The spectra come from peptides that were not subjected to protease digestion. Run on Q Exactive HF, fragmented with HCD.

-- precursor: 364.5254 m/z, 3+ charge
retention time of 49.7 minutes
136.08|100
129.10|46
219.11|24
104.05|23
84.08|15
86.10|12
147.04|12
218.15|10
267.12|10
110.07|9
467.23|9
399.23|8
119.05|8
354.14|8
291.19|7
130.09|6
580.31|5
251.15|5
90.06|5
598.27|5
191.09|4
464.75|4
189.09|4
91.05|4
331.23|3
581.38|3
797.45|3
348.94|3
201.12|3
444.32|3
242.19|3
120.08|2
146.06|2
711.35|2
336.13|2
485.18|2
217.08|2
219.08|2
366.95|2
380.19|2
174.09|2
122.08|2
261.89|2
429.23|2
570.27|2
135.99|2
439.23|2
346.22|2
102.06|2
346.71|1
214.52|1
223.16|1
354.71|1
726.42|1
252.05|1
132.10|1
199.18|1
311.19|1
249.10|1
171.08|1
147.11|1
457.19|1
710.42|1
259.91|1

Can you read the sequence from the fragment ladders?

For precursor m/z 364.5254 and charge 3+: neutral mass 1090.554 Da.

From the C-terminus, the y series, with water plus one proton (19.018) as its origin:
y1 90.06: +71.04 = A
y2 218.15: +128.09 = K
y3 331.23: +113.08 = L/I
y4 444.32: +113.09 = L/I
y5 581.38: +137.06 = H
y6 710.42: +129.04 = E
y7 797.45: +87.03 = S
Delta mass, final y ion to intact peptide (MH+): 294.11 = a gap that could be F + M(+15.99), or M + Y

Partial sequence: {294.11}SEHLLKA. Each L may be isoleucine.

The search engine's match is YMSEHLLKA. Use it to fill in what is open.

YM weighs 294.104, for the gap of 294.11.
Peptide mass: 1090.548 Da (calculated).

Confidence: confident, 99%
Annotation:
- y1, 90.06
- y2, 218.15
- y3, 331.23
- y4, 444.32
- y5, 581.38
- y5 2+, 291.19
- y6, 710.42
- y7, 797.45
- y7 2+, 399.23
- y8 2+, 464.75
- y2-NH3, 201.12
- y6-H2O 2+, 346.71
- a2, 267.12
- internal SE-CO, 189.09
- internal MS-CO, 191.09
- internal SE, 217.08
- internal MS, 219.08
- internal HL-CO, 223.16
- internal LK, 242.19
- internal HL, 251.15
- internal SEH-H2O, 336.13
- internal SEH, 354.14
- internal EHL, 380.19
- internal SEHL, 467.23
- internal MSEH, 485.18
- imm(K-NH3), 84.08
- imm(L/I), 86.10
- imm(E), 102.06
- imm(M), 104.05
- imm(H), 110.07
- imm(Y), 136.08